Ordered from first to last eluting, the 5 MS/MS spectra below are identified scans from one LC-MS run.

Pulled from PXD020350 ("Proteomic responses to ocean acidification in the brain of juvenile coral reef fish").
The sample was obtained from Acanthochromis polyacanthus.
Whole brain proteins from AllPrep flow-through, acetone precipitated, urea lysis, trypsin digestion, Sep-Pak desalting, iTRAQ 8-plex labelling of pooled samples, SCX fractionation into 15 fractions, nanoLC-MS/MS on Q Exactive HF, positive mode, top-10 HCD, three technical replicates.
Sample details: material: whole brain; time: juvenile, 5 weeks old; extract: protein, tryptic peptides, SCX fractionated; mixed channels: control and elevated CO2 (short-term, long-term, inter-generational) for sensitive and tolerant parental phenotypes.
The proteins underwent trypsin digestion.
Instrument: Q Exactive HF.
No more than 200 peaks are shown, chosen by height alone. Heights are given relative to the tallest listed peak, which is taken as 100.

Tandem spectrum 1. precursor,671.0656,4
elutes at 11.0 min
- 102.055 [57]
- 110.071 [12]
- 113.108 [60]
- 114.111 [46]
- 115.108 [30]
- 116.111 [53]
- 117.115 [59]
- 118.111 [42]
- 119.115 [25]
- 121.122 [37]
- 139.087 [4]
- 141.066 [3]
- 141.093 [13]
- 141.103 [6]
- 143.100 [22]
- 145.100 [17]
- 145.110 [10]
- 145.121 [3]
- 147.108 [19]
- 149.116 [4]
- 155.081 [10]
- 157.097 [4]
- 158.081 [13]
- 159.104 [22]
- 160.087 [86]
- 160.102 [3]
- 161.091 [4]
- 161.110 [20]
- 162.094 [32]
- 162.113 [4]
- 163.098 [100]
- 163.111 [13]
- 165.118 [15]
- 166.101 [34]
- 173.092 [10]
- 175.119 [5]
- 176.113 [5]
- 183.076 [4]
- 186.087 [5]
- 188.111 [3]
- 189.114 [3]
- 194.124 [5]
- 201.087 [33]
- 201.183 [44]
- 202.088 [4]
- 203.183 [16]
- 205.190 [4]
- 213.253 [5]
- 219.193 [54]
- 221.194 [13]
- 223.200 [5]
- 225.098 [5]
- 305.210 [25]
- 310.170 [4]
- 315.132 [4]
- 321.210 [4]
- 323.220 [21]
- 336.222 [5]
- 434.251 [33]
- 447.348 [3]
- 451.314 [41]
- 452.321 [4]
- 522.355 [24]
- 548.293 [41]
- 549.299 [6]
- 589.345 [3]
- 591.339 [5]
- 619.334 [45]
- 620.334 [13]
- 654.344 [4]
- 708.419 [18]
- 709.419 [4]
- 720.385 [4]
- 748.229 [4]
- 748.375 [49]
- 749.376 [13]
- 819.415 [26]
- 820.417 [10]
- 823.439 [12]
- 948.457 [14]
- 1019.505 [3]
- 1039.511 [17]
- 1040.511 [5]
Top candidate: [iTRAQ8plex]-ENAEAEANEENHSEN[Deamidated]GEAK[iTRAQ8plex], 0.90
Taxon: Acanthochromis polyacanthus | Neutral mass: 2680.233 Da
Assigned peaks: 102.055 -> imm. E, 110.071 -> imm. H, 113.108 -> reporter ion, 114.111 -> reporter ion, 115.108 -> reporter ion, 116.111 -> reporter ion, 117.115 -> reporter ion, 118.111 -> reporter ion, 119.115 -> reporter ion, 121.122 -> reporter ion, 305.210 -> whole tag, 315.132 -> NAE internal, 434.251 -> b1, 451.314 -> y1, 452.321 -> y1+i, 522.355 -> y2, 548.293 -> b2, 549.299 -> b2+i, 591.339 -> a3, 619.334 -> b3, 620.334 -> b3+i, 708.419 -> y4, 709.419 -> y4+i, 720.385 -> a4, 748.375 -> b4, 749.376 -> b4+i, 819.415 -> b5, 820.417 -> b5+i, 823.439 -> y5, 948.457 -> b6, 1019.505 -> b7, 1039.511 -> y7, 1040.511 -> y7+i

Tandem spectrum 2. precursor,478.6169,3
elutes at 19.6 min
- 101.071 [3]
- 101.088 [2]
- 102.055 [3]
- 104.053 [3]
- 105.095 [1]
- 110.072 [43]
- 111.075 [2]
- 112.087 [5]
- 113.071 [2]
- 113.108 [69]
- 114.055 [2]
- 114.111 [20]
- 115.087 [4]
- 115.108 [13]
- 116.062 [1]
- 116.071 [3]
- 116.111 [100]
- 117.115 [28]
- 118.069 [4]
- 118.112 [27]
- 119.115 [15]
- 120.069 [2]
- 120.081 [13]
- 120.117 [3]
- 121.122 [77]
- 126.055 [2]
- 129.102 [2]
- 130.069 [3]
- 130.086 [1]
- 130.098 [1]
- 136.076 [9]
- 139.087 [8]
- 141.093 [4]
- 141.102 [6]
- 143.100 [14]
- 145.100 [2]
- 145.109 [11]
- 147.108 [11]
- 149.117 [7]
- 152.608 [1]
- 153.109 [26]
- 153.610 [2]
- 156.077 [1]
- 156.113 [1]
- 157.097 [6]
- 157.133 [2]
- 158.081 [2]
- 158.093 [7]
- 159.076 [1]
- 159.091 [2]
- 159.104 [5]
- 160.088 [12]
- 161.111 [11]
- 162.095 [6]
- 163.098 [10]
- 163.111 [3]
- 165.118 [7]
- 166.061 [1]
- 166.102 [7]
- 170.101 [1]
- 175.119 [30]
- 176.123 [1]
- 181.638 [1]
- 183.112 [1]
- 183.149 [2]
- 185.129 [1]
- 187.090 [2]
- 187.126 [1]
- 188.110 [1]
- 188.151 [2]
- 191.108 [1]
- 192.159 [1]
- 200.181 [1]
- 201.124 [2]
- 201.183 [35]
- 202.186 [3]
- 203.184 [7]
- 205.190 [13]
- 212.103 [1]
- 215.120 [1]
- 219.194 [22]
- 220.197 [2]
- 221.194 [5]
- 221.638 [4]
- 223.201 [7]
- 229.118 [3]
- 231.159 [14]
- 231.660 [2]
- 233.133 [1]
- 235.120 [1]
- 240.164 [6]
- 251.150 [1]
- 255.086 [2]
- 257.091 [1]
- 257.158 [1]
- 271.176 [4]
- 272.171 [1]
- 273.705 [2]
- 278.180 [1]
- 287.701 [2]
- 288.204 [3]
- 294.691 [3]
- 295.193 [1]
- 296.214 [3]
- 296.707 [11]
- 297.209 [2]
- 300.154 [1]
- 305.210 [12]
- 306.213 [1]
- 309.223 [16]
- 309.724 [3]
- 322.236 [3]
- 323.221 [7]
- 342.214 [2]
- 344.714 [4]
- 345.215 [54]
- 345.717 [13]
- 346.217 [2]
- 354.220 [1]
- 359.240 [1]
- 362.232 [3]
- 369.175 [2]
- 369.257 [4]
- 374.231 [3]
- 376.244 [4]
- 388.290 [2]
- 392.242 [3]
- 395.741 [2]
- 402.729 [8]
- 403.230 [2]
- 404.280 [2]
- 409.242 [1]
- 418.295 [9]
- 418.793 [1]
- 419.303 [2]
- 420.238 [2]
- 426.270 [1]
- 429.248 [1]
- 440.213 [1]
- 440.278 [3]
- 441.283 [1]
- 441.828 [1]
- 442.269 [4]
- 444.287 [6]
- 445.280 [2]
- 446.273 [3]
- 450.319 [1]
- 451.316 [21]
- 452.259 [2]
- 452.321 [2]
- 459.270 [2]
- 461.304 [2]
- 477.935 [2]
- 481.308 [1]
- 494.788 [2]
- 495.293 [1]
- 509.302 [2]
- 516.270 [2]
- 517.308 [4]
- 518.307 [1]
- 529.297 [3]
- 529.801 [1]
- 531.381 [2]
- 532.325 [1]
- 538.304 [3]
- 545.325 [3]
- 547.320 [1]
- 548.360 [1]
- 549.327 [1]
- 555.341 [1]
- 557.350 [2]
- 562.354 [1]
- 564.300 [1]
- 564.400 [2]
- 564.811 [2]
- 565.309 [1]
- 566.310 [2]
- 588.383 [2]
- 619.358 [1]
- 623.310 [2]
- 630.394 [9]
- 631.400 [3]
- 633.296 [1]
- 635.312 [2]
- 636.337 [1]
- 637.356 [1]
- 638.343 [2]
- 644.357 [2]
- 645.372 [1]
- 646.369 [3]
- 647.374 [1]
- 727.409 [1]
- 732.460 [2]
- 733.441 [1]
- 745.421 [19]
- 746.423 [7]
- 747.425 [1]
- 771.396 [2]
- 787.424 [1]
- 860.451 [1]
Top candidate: [iTRAQ8plex]-RLN[Deamidated]DLASAIR, 0.99
Neutral mass: 1432.829 Da
Assigned peaks: 112.087 -> imm. R-NH3, 113.108 -> reporter ion, 114.111 -> reporter ion, 115.108 -> reporter ion, 116.111 -> reporter ion, 117.115 -> reporter ion, 118.112 -> reporter ion, 119.115 -> reporter ion, 120.117 -> reporter ion, 121.122 -> reporter ion, 158.093 -> y1-NH3, 175.119 -> y1, 176.123 -> y1+i, 231.159 -> b1^2, 231.660 -> b1^2+i, 271.176 -> y2-NH3, 287.701 -> b2^2, 288.204 -> y2, 300.154 -> DLA internal, 305.210 -> whole tag, 306.213 -> whole tag+i, 342.214 -> y3-NH3, 345.215 -> b3^2, 345.717 -> b3^2+i, 346.217 -> b3^2+2i, 359.240 -> y3, 402.729 -> b4^2, 403.230 -> b4^2+i, 429.248 -> y4-NH3, 446.273 -> y4, 459.270 -> b5^2, 494.788 -> b6^2, 495.293 -> b6^2+i, 517.308 -> y5, 518.307 -> y5+i, 529.297 -> b7-H2O^2, 529.801 -> b7-H2O^2+i, 538.304 -> b7^2, 564.811 -> b8-H2O^2, 565.309 -> b8-H2O^2+i, 630.394 -> y6, 631.400 -> y6+i, 727.409 -> y7-H2O, 745.421 -> y7, 746.423 -> y7+i, 747.425 -> y7+2i, 787.424 -> b4-NH3, 860.451 -> y8

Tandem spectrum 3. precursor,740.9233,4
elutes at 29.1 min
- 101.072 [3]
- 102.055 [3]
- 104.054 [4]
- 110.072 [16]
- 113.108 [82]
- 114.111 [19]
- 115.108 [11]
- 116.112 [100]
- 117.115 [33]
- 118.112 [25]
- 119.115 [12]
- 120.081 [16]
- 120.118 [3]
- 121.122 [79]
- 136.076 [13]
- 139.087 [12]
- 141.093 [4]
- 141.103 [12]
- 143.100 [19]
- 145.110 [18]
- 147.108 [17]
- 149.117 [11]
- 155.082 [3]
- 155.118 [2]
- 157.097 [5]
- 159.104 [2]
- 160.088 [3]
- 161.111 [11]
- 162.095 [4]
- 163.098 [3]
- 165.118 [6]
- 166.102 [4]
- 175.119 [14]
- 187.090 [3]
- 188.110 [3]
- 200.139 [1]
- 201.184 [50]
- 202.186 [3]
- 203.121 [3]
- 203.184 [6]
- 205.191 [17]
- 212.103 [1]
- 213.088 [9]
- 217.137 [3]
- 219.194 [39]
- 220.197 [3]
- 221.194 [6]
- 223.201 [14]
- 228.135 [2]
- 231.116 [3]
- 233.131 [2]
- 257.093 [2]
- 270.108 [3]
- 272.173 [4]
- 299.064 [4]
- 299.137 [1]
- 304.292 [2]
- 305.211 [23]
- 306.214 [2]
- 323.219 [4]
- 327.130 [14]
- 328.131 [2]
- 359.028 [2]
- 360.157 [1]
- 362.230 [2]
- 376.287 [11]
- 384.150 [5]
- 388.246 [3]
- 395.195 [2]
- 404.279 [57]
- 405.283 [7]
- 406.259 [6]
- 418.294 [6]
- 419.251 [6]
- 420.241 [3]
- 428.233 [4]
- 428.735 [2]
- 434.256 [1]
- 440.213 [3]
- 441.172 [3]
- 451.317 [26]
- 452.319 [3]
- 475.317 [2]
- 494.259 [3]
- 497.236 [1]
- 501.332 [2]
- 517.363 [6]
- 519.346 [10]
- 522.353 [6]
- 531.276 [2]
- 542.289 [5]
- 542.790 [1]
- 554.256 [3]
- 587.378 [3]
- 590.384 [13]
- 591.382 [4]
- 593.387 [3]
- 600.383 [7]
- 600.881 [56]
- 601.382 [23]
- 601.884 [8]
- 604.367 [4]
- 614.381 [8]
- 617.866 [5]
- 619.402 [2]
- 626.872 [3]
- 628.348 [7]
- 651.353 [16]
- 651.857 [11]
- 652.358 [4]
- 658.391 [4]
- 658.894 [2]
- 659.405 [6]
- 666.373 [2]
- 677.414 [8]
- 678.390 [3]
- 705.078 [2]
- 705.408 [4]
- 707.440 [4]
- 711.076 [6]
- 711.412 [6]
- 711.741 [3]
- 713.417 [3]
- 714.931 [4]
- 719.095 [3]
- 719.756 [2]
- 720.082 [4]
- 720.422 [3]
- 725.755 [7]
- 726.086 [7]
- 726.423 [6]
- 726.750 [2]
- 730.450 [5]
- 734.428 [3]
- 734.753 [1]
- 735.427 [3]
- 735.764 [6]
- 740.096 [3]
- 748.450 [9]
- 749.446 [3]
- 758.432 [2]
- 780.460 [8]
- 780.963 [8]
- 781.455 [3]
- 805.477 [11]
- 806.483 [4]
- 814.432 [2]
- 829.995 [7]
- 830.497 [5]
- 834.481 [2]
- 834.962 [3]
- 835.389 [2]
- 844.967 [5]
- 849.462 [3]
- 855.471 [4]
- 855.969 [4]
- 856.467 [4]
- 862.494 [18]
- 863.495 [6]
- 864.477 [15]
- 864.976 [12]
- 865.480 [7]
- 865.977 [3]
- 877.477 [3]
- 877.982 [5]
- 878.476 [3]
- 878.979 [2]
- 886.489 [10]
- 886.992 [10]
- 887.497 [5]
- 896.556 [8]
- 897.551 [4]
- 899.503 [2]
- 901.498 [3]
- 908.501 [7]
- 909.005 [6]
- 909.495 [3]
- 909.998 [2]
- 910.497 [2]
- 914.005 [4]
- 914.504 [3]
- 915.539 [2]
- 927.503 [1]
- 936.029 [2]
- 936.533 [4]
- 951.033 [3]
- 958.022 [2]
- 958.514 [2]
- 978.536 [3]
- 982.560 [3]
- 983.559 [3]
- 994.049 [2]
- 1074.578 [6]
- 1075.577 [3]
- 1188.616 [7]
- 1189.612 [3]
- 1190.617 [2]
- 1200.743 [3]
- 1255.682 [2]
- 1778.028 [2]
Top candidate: [iTRAQ8plex]-TLASAGGPDNLVMLDPGK[iTRAQ8plex]YK[iTRAQ8plex] selected as M+1, 0.99
Neutral mass: 2959.664 Da (M+1 peak)
Assigned peaks: 104.054 -> imm. M, 113.108 -> reporter ion, 114.111 -> reporter ion, 115.108 -> reporter ion, 116.112 -> reporter ion, 117.115 -> reporter ion, 118.112 -> reporter ion, 119.115 -> reporter ion, 120.118 -> reporter ion, 121.122 -> reporter ion, 136.076 -> imm. Y, 212.103 -> GGP internal, 270.108 -> GPD internal, 305.211 -> whole tag, 306.214 -> whole tag+i, 327.130 -> PDN internal, 328.131 -> PDN internal+i, 360.157 -> MLD internal, 384.150 -> GPDN internal, 406.259 -> b1, 440.213 -> PDNL internal, 451.317 -> y1, 452.319 -> y1+i, 501.332 -> b2-H2O, 519.346 -> b2, 587.378 -> PGK[iTRAQ8plex] internal, 590.384 -> b3, 591.382 -> b3+i, 600.881 -> y5^2, 601.382 -> y5^2+i, 601.884 -> y5^2+2i, 614.381 -> y2, 658.391 -> y6^2, 658.894 -> y6^2+i, 659.405 -> b4-H2O, 677.414 -> b4, 714.931 -> y7^2, 730.450 -> b5-H2O, 748.450 -> b5, 780.460 -> y8^2, 780.963 -> y8^2+i, 805.477 -> b6, 806.483 -> b6+i, 829.995 -> y9^2, 830.497 -> y9^2+i, 862.494 -> b7, 863.495 -> b7+i, 1074.578 -> b9, 1075.577 -> b9+i, 1188.616 -> b10, 1189.612 -> b10+i, 1190.617 -> b10+2i, 1200.743 -> y5

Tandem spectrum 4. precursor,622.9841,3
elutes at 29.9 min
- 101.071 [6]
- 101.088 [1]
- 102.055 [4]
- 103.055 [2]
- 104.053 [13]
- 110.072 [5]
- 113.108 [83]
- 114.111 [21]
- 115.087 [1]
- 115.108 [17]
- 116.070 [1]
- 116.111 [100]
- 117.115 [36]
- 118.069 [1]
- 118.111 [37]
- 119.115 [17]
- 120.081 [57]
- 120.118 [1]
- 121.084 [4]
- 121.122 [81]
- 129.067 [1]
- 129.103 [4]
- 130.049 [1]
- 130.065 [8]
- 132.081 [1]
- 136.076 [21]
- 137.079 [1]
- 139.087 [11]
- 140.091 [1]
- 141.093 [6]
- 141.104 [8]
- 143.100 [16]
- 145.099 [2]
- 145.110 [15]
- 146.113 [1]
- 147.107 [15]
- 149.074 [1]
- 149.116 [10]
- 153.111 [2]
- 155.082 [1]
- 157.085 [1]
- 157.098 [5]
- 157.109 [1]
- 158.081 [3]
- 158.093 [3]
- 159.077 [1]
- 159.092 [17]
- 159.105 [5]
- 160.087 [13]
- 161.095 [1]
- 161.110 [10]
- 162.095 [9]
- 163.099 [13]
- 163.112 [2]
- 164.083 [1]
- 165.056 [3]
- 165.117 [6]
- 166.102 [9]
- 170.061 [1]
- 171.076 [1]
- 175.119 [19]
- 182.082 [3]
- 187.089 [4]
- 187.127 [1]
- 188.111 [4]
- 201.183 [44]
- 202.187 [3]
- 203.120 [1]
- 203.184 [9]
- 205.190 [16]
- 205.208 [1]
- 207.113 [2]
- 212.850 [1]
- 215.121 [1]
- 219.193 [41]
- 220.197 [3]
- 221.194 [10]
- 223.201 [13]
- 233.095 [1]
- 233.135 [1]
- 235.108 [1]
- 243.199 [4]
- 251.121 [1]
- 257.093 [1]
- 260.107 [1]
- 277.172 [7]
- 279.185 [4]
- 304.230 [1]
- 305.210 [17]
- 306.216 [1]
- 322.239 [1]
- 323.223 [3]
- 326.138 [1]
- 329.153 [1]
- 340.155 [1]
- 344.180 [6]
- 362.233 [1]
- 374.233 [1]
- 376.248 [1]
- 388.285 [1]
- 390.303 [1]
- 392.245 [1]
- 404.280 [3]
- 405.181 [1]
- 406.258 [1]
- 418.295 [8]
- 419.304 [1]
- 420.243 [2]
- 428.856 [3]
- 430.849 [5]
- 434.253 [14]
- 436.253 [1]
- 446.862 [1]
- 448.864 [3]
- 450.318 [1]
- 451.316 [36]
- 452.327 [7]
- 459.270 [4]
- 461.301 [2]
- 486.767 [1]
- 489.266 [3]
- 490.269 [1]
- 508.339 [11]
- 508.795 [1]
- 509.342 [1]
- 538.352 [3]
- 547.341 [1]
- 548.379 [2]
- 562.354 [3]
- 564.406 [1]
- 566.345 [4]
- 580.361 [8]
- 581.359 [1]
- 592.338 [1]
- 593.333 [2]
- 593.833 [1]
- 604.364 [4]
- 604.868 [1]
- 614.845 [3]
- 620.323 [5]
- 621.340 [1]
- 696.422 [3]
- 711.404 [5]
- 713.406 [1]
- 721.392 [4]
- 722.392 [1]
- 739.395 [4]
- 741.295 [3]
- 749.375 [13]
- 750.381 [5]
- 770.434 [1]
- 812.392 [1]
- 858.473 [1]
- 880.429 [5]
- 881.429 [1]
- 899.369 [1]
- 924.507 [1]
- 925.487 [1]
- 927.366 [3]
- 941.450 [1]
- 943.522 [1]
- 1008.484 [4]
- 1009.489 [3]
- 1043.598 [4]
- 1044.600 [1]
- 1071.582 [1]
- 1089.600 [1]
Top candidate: [iTRAQ8plex]-EWEMQFMEK[iTRAQ8plex] selected as M+1, 0.99
Taxon: Acanthochromis polyacanthus | Neutral mass: 1865.930 Da (M+1 peak)
Assigned peaks: 101.071 -> imm. Q, 102.055 -> imm. E, 104.053 -> imm. M, 113.108 -> reporter ion, 114.111 -> reporter ion, 115.108 -> reporter ion, 116.111 -> reporter ion, 117.115 -> reporter ion, 118.111 -> reporter ion, 119.115 -> reporter ion, 120.118 -> reporter ion, 121.122 -> reporter ion, 159.092 -> imm. W, 406.258 -> a1, 434.253 -> b1, 451.316 -> y1, 562.354 -> y2-H2O, 580.361 -> y2, 581.359 -> y2+i, 592.338 -> a2, 620.323 -> b2, 711.404 -> y3, 721.392 -> a3, 722.392 -> a3+i, 749.375 -> b3, 750.381 -> b3+i, 858.473 -> y4, 880.429 -> b4, 881.429 -> b4+i, 1008.484 -> b5, 1009.489 -> b5+i

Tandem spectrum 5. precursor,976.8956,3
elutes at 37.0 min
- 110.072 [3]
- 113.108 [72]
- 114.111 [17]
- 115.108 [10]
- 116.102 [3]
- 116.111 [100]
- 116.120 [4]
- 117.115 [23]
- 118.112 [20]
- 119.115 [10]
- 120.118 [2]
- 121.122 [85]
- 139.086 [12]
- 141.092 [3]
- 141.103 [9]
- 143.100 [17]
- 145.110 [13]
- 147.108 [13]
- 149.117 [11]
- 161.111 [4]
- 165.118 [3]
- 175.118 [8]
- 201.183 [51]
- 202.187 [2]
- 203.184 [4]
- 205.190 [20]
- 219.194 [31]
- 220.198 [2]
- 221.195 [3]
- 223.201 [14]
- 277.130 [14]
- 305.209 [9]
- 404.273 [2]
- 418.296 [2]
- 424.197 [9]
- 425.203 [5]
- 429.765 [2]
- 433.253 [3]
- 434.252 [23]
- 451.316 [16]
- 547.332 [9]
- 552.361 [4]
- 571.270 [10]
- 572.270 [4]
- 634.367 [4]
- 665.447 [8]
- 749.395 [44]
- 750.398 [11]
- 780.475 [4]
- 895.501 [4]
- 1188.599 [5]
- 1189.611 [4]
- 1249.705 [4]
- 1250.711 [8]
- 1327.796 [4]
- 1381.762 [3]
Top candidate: [iTRAQ8plex]-ELSDPLNDVSLIK[iTRAQ8plex]DDLTK[iTRAQ8plex] selected as M+1, 0.99
Taxon: Acanthochromis polyacanthus | Neutral mass: 2927.665 Da (M+1 peak)
Assigned peaks: 113.108 -> reporter ion, 114.111 -> reporter ion, 115.108 -> reporter ion, 116.102 -> reporter ion, 116.111 -> reporter ion, 116.120 -> reporter ion, 117.115 -> reporter ion, 118.112 -> reporter ion, 119.115 -> reporter ion, 120.118 -> reporter ion, 121.122 -> reporter ion, 305.209 -> whole tag, 434.252 -> b1, 451.316 -> y1, 547.332 -> b2, 552.361 -> y2, 634.367 -> b3, 665.447 -> y3, 749.395 -> b4, 750.398 -> b4+i, 780.475 -> y4, 895.501 -> y5, 1188.599 -> b8, 1189.611 -> b8+i, 1327.796 -> y6